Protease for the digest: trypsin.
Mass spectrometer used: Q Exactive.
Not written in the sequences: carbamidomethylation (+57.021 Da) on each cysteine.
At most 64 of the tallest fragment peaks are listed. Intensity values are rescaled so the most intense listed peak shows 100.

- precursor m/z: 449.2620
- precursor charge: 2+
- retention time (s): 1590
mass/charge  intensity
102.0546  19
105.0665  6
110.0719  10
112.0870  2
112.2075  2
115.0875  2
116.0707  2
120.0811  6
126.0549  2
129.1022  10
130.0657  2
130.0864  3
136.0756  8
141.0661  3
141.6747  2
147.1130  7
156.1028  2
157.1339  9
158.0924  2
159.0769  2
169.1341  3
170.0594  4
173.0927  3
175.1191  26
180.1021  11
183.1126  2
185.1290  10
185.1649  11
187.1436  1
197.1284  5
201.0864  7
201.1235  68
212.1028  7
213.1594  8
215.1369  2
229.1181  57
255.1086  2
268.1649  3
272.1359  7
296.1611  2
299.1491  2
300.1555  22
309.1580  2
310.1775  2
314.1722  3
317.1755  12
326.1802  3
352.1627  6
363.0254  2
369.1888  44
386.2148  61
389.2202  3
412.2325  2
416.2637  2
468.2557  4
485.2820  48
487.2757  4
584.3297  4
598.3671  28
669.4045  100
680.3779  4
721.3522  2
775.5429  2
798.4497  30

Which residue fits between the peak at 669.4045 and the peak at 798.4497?
Peak-to-peak difference 129.0452; matches glutamate (E), residue mass 129.0426.

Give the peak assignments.
175.1191: y1+ +R
386.2148: y3+ +PN
485.2820: y4+ +V
598.3671: y5+ +I
669.4045: y6+ +A
798.4497: y7+ +E
229.1181: b2+ +VE
300.1555: b3+ +A
158.0924: y1-NH3+
272.1359: y2-NH3+
369.1888: y3-NH3+
468.2557: y4-NH3+
201.1235: a2+
157.1339: internal-AI-CO
169.1341: internal-VP-CO
173.0927: internal-EA-CO
185.1290: internal-AI
185.1649: internal-IV-CO
197.1284: internal-VP
201.0864: internal-EA
212.1028: internal-PN
213.1594: internal-IV
296.1611: internal-EAI-H2O
314.1722: internal-EAI
102.0546: imm E
112.0870: imm R-NH3

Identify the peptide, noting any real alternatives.
1) VEAIVPNR: confident